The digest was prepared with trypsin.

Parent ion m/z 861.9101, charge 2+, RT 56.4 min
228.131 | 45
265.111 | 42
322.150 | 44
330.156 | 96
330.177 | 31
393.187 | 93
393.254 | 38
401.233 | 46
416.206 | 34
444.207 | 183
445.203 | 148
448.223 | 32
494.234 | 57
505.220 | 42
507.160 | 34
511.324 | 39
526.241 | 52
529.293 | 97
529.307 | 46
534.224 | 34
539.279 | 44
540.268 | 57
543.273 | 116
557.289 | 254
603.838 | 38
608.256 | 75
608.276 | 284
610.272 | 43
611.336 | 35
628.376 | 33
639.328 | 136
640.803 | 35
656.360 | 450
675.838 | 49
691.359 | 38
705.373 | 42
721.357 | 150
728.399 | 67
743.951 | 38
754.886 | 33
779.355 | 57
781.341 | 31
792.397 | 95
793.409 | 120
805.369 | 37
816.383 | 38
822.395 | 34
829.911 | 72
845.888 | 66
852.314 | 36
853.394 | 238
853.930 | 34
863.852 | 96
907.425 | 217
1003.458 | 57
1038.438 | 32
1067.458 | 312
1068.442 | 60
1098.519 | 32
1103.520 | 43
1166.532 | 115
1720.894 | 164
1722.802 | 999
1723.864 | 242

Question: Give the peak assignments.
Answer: 322.150 = y2 | 393.187 = y3 | 494.234 = y4 | 608.276 = y5 | 721.357 = y6 | 792.397 = y7 | 907.425 = y8 | 1067.458 = y9 | 534.224 = y9++ | 1166.532 = y10 | 805.369 = y14++ | 228.131 = b2 | 444.207 = b4 | 557.289 = b5 | 656.360 = b6 | 816.383 = b7 | 728.399 = y7-CH4SO | 445.203 = y8-H2O++ | 1003.458 = y9-CH4SO | 539.279 = b5-H2O | 540.268 = b5-NH3 | 639.328 = b6-NH3 | 1098.519 = b10-NH3 | 529.293 = a5 | 829.911 = parent-CH4SO++ | 853.394 = parent-NH3++ | 1722.802 = parent

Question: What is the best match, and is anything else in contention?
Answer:
- LNTDLVC[Carbamidomethyl]DAINTAM[Oxidation]R | 99%

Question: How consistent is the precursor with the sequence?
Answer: Calculation gives m/z 861.9111, hence an error of -1.2 ppm.

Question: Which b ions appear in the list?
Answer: b2, b4, b5, b6 and b7.